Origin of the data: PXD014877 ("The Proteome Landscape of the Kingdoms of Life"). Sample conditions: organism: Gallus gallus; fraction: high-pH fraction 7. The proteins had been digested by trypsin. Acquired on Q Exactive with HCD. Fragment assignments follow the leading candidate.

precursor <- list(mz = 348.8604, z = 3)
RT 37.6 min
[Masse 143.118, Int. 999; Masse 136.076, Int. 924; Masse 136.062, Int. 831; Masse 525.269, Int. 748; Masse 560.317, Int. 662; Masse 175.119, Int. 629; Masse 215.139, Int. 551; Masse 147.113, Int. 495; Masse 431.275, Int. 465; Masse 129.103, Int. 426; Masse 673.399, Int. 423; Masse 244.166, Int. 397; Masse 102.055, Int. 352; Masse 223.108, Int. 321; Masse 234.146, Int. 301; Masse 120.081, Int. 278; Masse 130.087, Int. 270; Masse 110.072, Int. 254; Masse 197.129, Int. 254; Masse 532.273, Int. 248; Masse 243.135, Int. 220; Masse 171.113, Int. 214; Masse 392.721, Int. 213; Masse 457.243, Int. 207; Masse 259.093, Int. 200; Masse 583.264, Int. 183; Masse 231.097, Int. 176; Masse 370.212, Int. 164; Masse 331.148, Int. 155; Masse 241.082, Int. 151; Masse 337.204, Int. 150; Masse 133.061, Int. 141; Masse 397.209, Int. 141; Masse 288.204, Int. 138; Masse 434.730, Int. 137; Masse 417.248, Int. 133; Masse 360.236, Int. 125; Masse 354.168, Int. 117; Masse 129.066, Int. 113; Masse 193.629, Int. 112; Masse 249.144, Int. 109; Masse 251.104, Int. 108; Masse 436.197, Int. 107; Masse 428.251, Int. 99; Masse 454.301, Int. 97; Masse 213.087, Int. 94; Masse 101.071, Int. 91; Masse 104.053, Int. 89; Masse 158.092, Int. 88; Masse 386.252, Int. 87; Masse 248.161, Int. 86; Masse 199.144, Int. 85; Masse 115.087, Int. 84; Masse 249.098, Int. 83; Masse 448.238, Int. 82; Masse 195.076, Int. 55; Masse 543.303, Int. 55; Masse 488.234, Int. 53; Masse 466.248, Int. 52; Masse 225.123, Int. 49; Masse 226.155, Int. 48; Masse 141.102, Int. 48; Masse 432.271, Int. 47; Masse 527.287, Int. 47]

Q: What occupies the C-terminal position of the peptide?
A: R, arginine.

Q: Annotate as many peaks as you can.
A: 175.119 [y1], 360.236 [y2], 431.275 [y3], 560.317 [y4], 673.399 [y5], 337.204 [y5²⁺], 466.248 [y7²⁺], 243.135 [b2], 158.092 [y1-NH3], 392.721 [y6-H2O²⁺], 457.243 [y7-H2O²⁺], 225.123 [b2-H2O], 354.168 [b3-H2O], 215.139 [a2], 102.055 [imm. E]

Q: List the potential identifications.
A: LEELEAK(+57.02)R (0.90)

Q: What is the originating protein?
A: Eukaryotic translation initiation factor 5B (EIF5B, O60841, Homo sapiens), residues 369 to 376 (other genes whose proteins hold it: 15).

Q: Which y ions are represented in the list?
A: y1, y2, y3, y4, y5 and y7.

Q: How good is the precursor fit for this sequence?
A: Computed m/z 348.8610, giving -1.7 ppm error.

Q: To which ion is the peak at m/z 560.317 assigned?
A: The ion observed at m/z 560.317 is y4. It represents the last 4 residues (EAKR), charge 1+.